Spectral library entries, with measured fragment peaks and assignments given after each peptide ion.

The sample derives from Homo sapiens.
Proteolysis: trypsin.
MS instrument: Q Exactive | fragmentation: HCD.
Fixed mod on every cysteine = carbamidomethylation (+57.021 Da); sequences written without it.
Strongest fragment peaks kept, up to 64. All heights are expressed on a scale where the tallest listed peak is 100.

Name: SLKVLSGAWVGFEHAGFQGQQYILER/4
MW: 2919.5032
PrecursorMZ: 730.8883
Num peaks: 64
129.066 7 internal GA
129.102 38
130.065 26
132.080 7
136.076 36 immonium Y
159.092 100 immonium W
173.129 26 a2
175.119 26 y1
186.087 10 internal QG
187.087 10
193.097 14
199.180 4
201.124 19 b2
213.160 7 internal VL
221.092 4
249.160 11
258.160 4
304.161 20 y2
329.182 4 internal LSGA
329.218 4 b3
402.178 6 internal SGAW
402.224 9 y6-H2O++
417.246 39 y3
428.293 12 b4
471.197 9 internal GFEH
471.773 8 b9++
530.329 47 y4
541.370 9 b5
542.239 12
556.344 20
693.393 68 y5
742.423 8
746.326 7
756.464 40 b8
773.889 10 y13++
804.424 10 y6-NH3
821.450 50 y6
834.416 8
840.403 7
846.405 6
874.387 11
883.533 4
929.763 9
930.109 8
931.421 4
931.937 15 y16-NH3++
932.449 19
940.456 37 y16++
942.543 29 b9
944.532 4
948.429 4
949.492 7
957.992 4 b18++
970.570 9
973.457 10
986.500 4 b19++
989.994 13 y17++
1006.532 22 y8
1030.471 4
1051.022 7
1059.470 11
1115.068 7
1338.675 14 y11
1409.715 11 y12
Confidence: very strong

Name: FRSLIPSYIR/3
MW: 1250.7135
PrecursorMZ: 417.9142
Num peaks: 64
127.086 11
129.066 6
129.102 35
130.065 27
130.086 26
132.081 9
136.075 38 immonium Y
141.102 6
143.118 29
144.081 50 b2-NH3++
146.059 5
147.113 31
155.081 5
157.061 12
157.097 5 internal PS-CO
157.108 8 y1-H2O
157.134 6
158.092 14 y1-NH3
159.091 30
166.086 5
169.133 10
170.060 13
173.129 17 internal SL-CO
175.119 100 y1
182.060 5
185.092 13 internal PS
187.144 15
191.082 9
197.129 6
201.065 5
201.124 14 internal SL
215.139 5
217.134 10
232.140 5
233.164 10
238.653 31
251.122 5
270.147 10
271.177 5 y2-NH3
272.684 5
284.009 5
288.202 21 y2
295.194 32
318.178 42 y5++
322.187 5
330.142 10
347.177 5
357.197 5
359.203 8
391.208 16 b3
399.212 9
440.225 12
451.266 19 y3
476.299 34 a4
504.293 70 b4
519.254 14
538.298 62 y4
548.285 13
553.750 21
577.310 5
589.382 37
617.369 33
618.382 10
635.350 83 y5
Confidence: very strong

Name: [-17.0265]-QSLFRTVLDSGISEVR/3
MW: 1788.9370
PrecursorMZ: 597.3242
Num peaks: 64
129.066 15
129.103 55
130.065 25
130.086 10
132.080 8
136.075 83
141.102 8
143.118 14 internal GI-CO
147.112 12
157.133 14
159.091 55
159.112 8
169.097 9
171.112 11 internal GI
173.128 34 internal SL-CO
175.072 7
175.119 86 y1
185.165 44 internal VL-CO
187.071 14
187.108 8
187.144 23
198.088 11
201.123 28 internal SL
213.160 23 internal VL
215.140 10
217.133 7
227.175 9
229.118 12 internal LD
233.165 12 internal LF-CO
261.159 8 internal LF
274.187 50 y2
292.128 9
312.157 11 b3
354.236 8
403.228 11 y3
417.212 15
462.242 8
471.235 8
473.238 8 y4-NH3
484.780 8
490.262 100 y4
498.234 8
580.406 32
585.311 8 b11-H2O++
603.342 15 y5
615.323 34 b5
660.370 69 y6
688.379 11 a6
698.365 10 b6-H2O
716.372 60 b6
717.366 13
747.396 36 y7
787.445 43 y14-H2O++
815.444 75 b7
835.395 8
862.425 73 y8
917.462 9
928.516 25 b8
945.552 10
975.513 52 y9
1043.558 8 b9
1074.549 8
1187.589 15 b11
1188.614 11
Confidence: very strong